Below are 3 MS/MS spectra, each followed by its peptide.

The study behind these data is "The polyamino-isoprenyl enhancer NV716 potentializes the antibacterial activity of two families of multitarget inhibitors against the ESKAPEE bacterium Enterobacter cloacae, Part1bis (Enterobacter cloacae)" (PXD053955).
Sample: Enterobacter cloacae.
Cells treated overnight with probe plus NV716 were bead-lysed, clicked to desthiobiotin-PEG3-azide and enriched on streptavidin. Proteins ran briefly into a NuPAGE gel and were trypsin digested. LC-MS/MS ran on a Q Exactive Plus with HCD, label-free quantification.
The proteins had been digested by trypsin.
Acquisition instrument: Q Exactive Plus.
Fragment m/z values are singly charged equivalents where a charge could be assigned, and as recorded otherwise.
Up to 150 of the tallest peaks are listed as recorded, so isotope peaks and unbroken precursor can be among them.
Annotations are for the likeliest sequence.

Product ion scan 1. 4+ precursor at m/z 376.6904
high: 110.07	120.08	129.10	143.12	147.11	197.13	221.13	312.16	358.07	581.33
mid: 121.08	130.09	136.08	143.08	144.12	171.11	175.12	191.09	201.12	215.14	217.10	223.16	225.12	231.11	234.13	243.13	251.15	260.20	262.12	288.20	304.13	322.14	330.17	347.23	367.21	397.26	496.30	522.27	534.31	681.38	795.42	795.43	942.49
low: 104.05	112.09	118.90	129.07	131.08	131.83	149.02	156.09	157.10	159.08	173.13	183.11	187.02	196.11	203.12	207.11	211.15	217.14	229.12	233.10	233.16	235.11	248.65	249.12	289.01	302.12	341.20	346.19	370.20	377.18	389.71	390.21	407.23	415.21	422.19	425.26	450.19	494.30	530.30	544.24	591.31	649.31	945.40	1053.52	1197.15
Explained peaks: 147.11 y(1) +K, 260.20 y(2) +L, 397.26 y(3) +H, 534.31 y(4) +H, 681.38 y(5) +F, 341.20 y(5)^2, 795.43 y(6) +N, 942.49 y(7) +F, 522.27 y(8)^2 +T, 243.13 b(2) +EL, 330.17 b(3) +S, 129.10 y(1)-H2O, 130.09 y(1)-NH3, 389.71 y(6)-NH3^2, 225.12 b(2)-H2O, 312.16 b(3)-H2O, 544.24 b(5)-H2O, 215.14 a(2), 422.19 int FHH, 104.05 imm. M, 110.07 imm. H, 120.08 imm. F, 121.08 imm. F+i
Peptide call: ELSMTFNFHHLK (99%)
Molecular formula: C69H102N18O18S; Calculated monoisotopic mass: 1502.7340 Da; Mass error: -1.0 ppm; Intensity explained: 38%; Order taken from the database: E1-L2

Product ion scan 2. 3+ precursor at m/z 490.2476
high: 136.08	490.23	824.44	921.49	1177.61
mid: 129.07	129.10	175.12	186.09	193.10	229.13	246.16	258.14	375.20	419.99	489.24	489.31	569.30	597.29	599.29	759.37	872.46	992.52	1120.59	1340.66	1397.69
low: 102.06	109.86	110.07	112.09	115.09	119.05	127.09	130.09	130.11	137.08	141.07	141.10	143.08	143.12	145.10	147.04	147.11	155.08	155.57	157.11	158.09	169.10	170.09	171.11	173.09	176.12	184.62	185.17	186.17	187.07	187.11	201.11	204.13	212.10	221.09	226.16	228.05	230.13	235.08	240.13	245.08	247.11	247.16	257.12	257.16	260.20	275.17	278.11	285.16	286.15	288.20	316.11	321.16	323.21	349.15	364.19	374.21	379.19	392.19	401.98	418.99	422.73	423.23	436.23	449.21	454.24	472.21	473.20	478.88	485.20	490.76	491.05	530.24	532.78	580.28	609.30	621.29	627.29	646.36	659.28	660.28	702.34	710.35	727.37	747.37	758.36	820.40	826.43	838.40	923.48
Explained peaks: 175.12 y(1) +R, 599.29 y(5), 727.37 y(6) +K, 364.19 y(6)^2, 824.44 y(7) +P, 921.49 y(8) +P, 992.52 y(9) +A, 1120.59 y(11) +GA, 1177.61 y(12) +G, 1340.66 y(13) +Y, 1397.69 y(14) +G, 129.07 b(2) +AG, 349.15 b(4) +YG, 157.11 y(1)-H2O, 158.09 y(1)-NH3, 710.35 y(6)-NH3, 530.24 b(7)-H2O, 627.29 b(8)-H2O, 321.16 a(4), 115.09 int AA-CO, 141.10 int AP-CO, 143.08 int AA, 169.10 int AP, 186.09 int GGA, 187.07 int GE, 193.10 int GY-CO, 221.09 int GY, 226.16 int PK, 240.13 int AAP, 257.12 int GGAA, 278.11 int GYG, 323.21 int PPK, 102.06 imm. E, 110.07 imm. H, 112.09 imm. R-NH3, 136.08 imm. Y, 137.08 imm. Y+i, 176.12 y(1)+i
Peptide call: AGYGGAAPPKGETHR (99%)
Molecular formula: C63H97N21O20; Calculated monoisotopic mass: 1467.7219 Da; Mass error: -0.6 ppm; Intensity explained: 54%; Order taken from the database: G5-A6, G11-H14

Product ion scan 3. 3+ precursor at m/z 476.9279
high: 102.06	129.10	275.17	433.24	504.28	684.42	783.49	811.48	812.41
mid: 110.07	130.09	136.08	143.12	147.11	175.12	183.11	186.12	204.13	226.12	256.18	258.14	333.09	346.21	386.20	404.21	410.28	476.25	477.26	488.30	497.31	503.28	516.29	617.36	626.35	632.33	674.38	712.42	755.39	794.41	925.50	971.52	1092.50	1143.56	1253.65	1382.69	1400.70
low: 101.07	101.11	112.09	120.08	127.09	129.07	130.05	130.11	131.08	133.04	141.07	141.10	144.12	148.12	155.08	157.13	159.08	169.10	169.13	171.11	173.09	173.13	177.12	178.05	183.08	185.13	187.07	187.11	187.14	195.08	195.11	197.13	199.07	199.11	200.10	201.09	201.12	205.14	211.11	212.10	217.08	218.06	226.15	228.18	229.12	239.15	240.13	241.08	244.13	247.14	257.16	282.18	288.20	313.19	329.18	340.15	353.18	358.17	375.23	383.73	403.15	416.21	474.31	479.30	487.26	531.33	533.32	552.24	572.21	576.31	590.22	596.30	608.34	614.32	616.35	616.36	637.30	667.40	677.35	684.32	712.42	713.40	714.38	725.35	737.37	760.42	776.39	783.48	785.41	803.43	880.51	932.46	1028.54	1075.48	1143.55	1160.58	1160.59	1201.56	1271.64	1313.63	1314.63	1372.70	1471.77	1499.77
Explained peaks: 147.11 y(1) +K, 275.17 y(2) +Q, 346.21 y(3) +A, 433.24 y(4) +S, 504.28 y(5) +A, 617.36 y(6) +I, 674.38 y(7) +G, 803.43 y(8) +E, 932.46 y(9) +E, 226.15 b(2) +KP, 410.28 b(4) +AL, 497.31 b(5) +S, 626.35 b(6) +E, 755.39 b(7) +E, 812.41 b(8) +G, 925.50 b(9) +I, 129.10 y(1)-H2O, 130.09 y(1)-NH3, 258.14 y(2)-NH3, 329.18 y(3)-NH3, 416.21 y(4)-NH3, 487.26 y(5)-NH3, 244.13 y(5)-NH3^2, 785.41 y(8)-H2O, 197.13 b(4)-NH3^2, 479.30 b(5)-H2O, 608.34 b(6)-H2O, 737.37 b(7)-H2O, 794.41 b(8)-H2O, 101.11 a(1), 282.18 int PAL, 358.17 int ASAQ, 403.15 int SEEG, 101.07 imm. Q, 102.06 imm. E, 130.11 y(1)-H2O+i, 148.12 y(1)+i
Peptide call: KPALSEEGIASAQK (99%)
Molecular formula: C61H105N17O22; Calculated monoisotopic mass: 1427.7620 Da; Mass error: -0.1 ppm; Intensity explained: 37%; Order taken from the database: K1-P2, A3-L4